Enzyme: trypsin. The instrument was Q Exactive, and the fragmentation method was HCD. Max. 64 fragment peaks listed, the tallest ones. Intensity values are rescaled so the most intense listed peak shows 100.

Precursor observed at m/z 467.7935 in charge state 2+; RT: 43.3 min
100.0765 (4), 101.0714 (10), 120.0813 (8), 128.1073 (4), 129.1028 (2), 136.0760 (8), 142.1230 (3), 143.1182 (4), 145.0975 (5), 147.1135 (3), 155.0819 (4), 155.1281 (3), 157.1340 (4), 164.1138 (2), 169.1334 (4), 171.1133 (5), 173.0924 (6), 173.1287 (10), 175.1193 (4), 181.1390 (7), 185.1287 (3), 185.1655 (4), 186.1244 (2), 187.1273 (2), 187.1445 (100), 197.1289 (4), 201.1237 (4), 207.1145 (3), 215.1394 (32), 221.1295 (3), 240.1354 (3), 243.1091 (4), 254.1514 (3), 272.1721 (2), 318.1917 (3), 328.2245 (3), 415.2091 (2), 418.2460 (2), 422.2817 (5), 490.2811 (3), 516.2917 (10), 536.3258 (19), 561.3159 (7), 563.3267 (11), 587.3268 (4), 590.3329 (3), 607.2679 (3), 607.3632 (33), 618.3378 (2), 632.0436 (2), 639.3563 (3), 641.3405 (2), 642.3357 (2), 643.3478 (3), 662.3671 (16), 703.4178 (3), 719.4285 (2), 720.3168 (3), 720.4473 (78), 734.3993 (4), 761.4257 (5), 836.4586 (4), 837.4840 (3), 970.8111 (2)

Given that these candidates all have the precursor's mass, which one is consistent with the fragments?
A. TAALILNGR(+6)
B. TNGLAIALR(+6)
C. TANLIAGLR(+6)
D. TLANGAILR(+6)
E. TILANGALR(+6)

E - TILANGALR(+6). How many b and y ions does each candidate match? 2 for A, 1 for B, 3 for C, 3 for D and 7 for E.

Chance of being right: 0.99
Peak annotations: [(181.1390, "y1+"), (422.2817, "y4+"), (536.3258, "y5+"), (607.3632, "y6+"), (720.4473, "y7+"), (215.1394, "b2+"), (328.2245, "b3+"), (164.1138, "y1-NH3+"), (590.3329, "y6-NH3+"), (703.4178, "y7-NH3+"), (197.1289, "b2-H2O+"), (187.1445, "a2+"), (157.1340, "LA-CO internal"), (185.1287, "LA internal"), (243.1091, "ANG internal")]